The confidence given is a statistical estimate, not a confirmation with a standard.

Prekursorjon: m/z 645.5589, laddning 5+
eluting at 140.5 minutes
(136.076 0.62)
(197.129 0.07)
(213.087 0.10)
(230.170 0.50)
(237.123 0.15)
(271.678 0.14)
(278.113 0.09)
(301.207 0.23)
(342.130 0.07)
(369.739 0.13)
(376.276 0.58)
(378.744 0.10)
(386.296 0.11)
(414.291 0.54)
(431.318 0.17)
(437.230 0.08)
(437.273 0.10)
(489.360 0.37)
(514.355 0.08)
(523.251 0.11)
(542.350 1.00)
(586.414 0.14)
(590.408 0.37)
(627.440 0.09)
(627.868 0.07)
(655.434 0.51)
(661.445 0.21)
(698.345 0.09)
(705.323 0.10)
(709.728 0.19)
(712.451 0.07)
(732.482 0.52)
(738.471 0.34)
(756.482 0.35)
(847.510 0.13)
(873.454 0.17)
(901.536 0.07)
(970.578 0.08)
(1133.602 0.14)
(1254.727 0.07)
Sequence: [+229.1629]-AIQLTYNPDESSK[+229.1629]PNM[+15.9949]IDAATLK[+229.1629]
Reliability: probable
Elemental formula: C133[13C]12H238N31[15N]3O45S
Share of listed intensity explained: 79%
Bonds covered: 11 of 22
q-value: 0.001
Protein match: Fibrinogen gamma chain (FGG, P02679)
Measured neutral mass: 3222.758 Da
Residues whose order the peaks leave open: Y6-I17
Annotation: 376.276 y(1), 489.360 y(2), 590.408 y(3), 661.445 y(4), 732.482 y(5), 847.510 y(6), 301.207 b(1), 414.291 b(2), 542.350 b(3), 655.434 b(4), 756.482 b(5), 1254.727 y(10)-CH4SO, 738.471 b(5)-H2O, 901.536 b(6)-H2O, 386.296 a(2), 514.355 a(3), 627.440 a(4), 213.087 int PD, 278.113 int YN, 342.130 int PDE, 873.454 int PDESSK[+229.1629], 136.076 imm. Y, 230.170 intact tag

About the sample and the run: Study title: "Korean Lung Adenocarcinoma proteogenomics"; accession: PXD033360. Organism: Homo sapiens. Sample details: material: lung tissue; clinical group: never-smoker lung adenocarcinoma without EGFR or ALK alteration; extract: tryptic peptides, high-pH reversed-phase fraction, global proteome; fraction: 9. Digested with trypsin. Recorded with HCD fragmentation (instrument: Q Exactive).